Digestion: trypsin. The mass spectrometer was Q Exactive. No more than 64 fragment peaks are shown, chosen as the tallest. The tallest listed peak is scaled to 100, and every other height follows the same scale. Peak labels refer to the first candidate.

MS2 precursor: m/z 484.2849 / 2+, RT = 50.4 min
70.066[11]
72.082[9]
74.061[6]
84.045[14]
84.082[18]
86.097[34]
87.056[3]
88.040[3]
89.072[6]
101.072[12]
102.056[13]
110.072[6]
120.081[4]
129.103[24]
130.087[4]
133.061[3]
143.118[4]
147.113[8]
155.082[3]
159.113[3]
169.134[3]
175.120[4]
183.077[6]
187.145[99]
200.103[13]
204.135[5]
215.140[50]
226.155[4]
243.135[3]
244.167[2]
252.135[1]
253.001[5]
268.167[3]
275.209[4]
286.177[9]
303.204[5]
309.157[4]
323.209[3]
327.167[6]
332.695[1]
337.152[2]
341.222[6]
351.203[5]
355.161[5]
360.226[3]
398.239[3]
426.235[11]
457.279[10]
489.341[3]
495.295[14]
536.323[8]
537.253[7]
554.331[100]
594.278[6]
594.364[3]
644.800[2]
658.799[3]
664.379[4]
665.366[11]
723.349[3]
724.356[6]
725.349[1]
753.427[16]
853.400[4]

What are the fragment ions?
y_1	147.113
y_2	204.135
y_3	303.204
y_4	360.226
y_5	457.279
y_6	554.331
y_8	753.427
b_2	215.140
b_3	286.177
b_7	665.366
y_1-H2O	129.103
y_1-NH3	130.087
b_3-H2O	268.167
a_1	74.061
a_2	187.145
internal-PG	155.082
internal-AQ	200.103
internal-PPG	252.135
internal-PPGV	351.203
imm. P	70.066
imm. V	72.082
imm. Q-NH3	84.045
imm. K-NH3	84.082
imm. L/I	86.097
imm. Q	101.072

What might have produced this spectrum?
1. TLAQPPGVGK, 90%

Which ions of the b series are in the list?
b2, b3 and b7.

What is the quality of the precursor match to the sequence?
The error is +5.6 ppm, given a calculated m/z of 484.2822.